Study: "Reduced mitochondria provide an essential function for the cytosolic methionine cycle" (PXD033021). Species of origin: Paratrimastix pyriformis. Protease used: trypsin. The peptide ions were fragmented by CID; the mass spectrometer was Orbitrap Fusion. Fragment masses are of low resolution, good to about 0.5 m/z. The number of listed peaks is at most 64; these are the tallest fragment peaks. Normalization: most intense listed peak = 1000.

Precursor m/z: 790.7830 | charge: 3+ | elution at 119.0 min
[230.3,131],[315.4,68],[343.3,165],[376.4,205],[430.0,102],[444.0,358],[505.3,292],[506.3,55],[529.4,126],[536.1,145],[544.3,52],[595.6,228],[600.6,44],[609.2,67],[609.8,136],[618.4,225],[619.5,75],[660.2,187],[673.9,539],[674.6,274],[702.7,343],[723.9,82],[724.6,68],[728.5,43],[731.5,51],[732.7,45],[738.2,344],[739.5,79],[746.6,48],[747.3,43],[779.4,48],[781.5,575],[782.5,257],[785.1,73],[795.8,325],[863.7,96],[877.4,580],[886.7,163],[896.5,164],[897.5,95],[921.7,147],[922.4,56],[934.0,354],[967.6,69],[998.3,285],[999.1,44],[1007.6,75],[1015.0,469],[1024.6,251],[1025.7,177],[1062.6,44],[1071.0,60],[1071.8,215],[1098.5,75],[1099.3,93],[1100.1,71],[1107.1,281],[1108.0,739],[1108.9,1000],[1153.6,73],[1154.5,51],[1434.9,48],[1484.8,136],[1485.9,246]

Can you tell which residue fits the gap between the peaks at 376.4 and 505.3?
The gap amounts to 128.9; the matching residue is glutamate (E) at residue mass 129.0.

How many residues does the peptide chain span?
The peptide has 14 residues.

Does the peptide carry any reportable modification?
Yes. Modification list: a TMT 6/10/11-plex tag on the N-terminus, a TMT 6/10/11-plex tag on K3 and a TMT 6/10/11-plex tag on K14.

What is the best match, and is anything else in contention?
#1 (tmt)-LWK(tmt)PSFEGADYIEK(tmt)	99%

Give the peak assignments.
877.4: b11++, 781.5: y4, 673.9: b7++, 1015.0: y13++, 444.0: b3++, 934.0: b12++, 738.2: b9++, 702.7: b8++, 795.8: b10++, 505.3: y2, 998.3: b13++, 782.5: y4 isotope, 1024.6: y7, 618.4: y3, 376.4: y1, 1025.7: y7 isotope, 343.3: b1, 896.5: y5, 886.7: b3, 921.7: y12++, 536.1: b5++, 609.8: b6++, 1484.8: y11, 529.4: b2, 897.5: y5 isotope, 619.5: y3 isotope, 1007.6: y7-NH3, 1153.6: y8, 785.1: prec-H2O+++, 967.6: y6, 315.4: a1, 506.3: y2 isotope, 1154.5: y8 isotope

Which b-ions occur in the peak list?
b1, b2, b3, b5, b6, b7, b8, b9, b10, b11, b12 and b13.

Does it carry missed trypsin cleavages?
No, none.